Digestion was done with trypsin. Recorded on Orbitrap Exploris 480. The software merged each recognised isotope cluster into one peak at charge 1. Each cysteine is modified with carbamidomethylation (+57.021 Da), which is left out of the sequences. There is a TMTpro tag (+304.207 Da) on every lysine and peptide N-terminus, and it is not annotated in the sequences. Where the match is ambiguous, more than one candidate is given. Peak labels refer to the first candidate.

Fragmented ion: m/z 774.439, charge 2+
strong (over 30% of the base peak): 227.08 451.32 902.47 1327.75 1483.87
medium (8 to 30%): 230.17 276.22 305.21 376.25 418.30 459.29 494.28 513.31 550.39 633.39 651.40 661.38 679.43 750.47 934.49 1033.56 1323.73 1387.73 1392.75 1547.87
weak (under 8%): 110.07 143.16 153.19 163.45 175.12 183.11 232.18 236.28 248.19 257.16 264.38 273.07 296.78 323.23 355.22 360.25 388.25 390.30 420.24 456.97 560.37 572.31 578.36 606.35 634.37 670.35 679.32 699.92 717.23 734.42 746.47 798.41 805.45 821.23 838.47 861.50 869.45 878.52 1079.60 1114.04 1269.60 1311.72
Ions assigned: y1+ +K (451.32) | y2+ +V (550.39) | y3+ +E (679.43) | y4+ +A (750.47) | y5+ +Q (878.52) | b3+ +M[Oxidation]AF (670.35) | b4+ +Q (798.41) | b5+ +A (869.45) | y5-NH3+ (861.50) | y7-NH3+ (1079.60) | b2-CH4SO+ (459.29) | b3-CH4SO+ (606.35) | b4-CH4SO+ (734.42) | b5-CH4SO+ (805.45) | b6-CH4SO+ (934.49) | b7-CH4SO+ (1033.56) | precursor+ (1547.87) | intact tag (305.21)
What it could be:
1. M[Oxidation]AFQAEVK - secure
Modified residues: oxidation on M1; Formula: C57[13C]14H116N12[15N]4O19S; Bonds covered: 5 of 7; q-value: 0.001; Precursor neutral mass: 1546.863 Da